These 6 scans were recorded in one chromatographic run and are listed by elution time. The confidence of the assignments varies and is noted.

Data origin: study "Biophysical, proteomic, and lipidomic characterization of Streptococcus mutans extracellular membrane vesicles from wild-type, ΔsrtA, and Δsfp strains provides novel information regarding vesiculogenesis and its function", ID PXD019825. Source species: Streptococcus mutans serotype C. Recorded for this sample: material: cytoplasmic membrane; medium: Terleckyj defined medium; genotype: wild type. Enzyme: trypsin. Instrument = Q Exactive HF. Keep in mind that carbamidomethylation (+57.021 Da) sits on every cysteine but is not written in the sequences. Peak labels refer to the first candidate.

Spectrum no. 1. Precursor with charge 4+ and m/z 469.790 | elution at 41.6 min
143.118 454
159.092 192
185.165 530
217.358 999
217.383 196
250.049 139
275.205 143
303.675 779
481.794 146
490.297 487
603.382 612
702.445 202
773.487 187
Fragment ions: 275.205 y2 | 490.297 y4 | 603.382 y5 | 702.445 y6 | 773.487 y7 | 185.165 a2
Leading candidate: LVDHKVAVAGIAVITNKK (90%)
Matched intensity: 43%
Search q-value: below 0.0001

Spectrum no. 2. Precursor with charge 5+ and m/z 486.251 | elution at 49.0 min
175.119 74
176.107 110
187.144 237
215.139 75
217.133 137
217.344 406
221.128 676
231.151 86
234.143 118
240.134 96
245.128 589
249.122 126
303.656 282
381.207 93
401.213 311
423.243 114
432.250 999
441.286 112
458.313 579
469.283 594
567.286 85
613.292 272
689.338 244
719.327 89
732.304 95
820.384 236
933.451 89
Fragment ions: 234.143 y2 | 381.207 y3 | 689.338 y6 | 567.286 y10++ | 249.122 b2 | 820.384 b7 | 933.451 b8 | 732.304 b6-NH3 | 221.128 a2 | 401.213 internal TNKG
Leading candidate: TFEKENAIFTITTNKGNHFSK (90%)
Matched intensity: 30%
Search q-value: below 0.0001

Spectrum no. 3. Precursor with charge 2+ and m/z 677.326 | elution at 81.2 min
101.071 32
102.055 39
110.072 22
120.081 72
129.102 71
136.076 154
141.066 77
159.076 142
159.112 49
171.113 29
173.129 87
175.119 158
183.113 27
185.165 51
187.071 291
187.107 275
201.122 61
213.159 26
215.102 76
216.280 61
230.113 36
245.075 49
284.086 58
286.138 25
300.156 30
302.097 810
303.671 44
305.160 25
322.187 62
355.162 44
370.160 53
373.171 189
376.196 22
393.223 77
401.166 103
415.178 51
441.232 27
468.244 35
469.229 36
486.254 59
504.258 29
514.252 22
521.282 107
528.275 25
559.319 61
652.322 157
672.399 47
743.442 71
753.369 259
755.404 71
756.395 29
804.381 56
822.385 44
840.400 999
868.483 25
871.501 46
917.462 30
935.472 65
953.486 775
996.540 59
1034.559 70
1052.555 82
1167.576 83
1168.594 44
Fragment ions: 175.119 y1 | 322.187 y2 | 393.223 y3 | 521.282 y4 | 652.322 y5 | 753.369 y6 | 840.400 y7 | 953.486 y8 | 1052.555 y9 | 1167.576 y10 | 187.071 b2 | 302.097 b3 | 401.166 b4 | 514.252 b5 | 305.160 y2-NH3 | 376.196 y3-NH3 | 504.258 y4-NH3 | 822.385 y7-H2O | 935.472 y8-H2O | 468.244 y8-H2O++ | 284.086 b3-H2O | 159.076 a2 | 373.171 a4 | 486.254 a5 | 173.129 internal LS-CO | 183.113 internal LS-H2O | 185.165 internal VL-CO | 187.107 internal DV-CO | 201.122 internal LS | 213.159 internal VL | 215.102 internal DV | 245.075 internal ED | 101.071 Imm-Q | 102.055 Imm-E | 120.081 Imm-F
Leading candidate: GEDVLSTMQAFR (99%)
Matched intensity: 79%
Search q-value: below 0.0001

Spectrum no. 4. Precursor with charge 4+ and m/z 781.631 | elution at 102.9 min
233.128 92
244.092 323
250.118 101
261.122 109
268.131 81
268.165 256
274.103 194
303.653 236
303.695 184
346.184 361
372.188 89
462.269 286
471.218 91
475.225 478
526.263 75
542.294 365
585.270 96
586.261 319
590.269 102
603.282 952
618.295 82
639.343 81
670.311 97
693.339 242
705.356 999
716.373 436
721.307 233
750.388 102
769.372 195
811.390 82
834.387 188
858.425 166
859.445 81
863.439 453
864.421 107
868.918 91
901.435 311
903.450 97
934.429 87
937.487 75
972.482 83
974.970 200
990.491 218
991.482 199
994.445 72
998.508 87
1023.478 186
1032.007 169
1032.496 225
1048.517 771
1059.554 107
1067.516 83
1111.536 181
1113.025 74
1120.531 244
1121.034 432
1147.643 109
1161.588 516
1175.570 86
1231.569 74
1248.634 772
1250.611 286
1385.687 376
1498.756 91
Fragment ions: 346.184 y3 | 475.225 y4 | 603.282 y5 | 716.373 y6 | 863.439 y7 | 991.482 y8 | 1048.517 y9 | 1161.588 y10 | 1248.634 y11 | 1385.687 y12 | 693.339 y12++ | 1498.756 y13 | 901.435 y16++ | 974.970 y17++ | 1032.007 y18++ | 1067.516 y19++ | 244.092 b2 | 372.188 b3 | 542.294 b5 | 705.356 b6 | 903.450 b8 | 990.491 b9 | 1175.570 b11 | 585.270 y5-H2O | 586.261 y5-NH3 | 1023.478 y18-NH3++ | 972.482 b9-H2O | 233.128 internal YP-CO | 261.122 internal YP | 462.269 internal KGIY | 471.218 internal PTSAN
Leading candidate: DQKGIYPTSANFSTDLHSLGQFIQEGNR (99%)
Matched intensity: 67%
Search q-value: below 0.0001

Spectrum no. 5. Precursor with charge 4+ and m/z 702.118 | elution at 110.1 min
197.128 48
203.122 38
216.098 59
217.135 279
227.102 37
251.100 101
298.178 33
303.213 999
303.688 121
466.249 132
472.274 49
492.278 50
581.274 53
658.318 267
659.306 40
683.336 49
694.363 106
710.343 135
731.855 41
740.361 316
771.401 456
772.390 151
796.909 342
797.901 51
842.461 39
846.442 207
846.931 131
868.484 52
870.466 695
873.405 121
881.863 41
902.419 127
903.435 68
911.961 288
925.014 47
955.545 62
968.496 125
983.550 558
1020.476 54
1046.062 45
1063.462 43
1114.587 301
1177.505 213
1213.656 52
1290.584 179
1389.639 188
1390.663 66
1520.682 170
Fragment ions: 846.442 y14++ | 968.496 y16++ | 1114.587 b10 | 771.401 b14++
Leading candidate: RTDLAVITDEELGQTLEVINHWPR (45%)

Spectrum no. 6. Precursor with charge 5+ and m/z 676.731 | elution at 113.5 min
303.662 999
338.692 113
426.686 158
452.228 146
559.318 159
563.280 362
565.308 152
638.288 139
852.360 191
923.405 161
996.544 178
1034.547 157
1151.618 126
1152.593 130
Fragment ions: 452.228 y3 | 565.308 y4 | 1151.618 y9 | 638.288 b7 | 338.692 y5-NH3++ | 852.360 b9-H2O | 426.686 b9-H2O++ | 923.405 b10-H2O
Leading candidate: TAEHAAGMTAMQTATDNADKVIEDLTKLYNR (60%)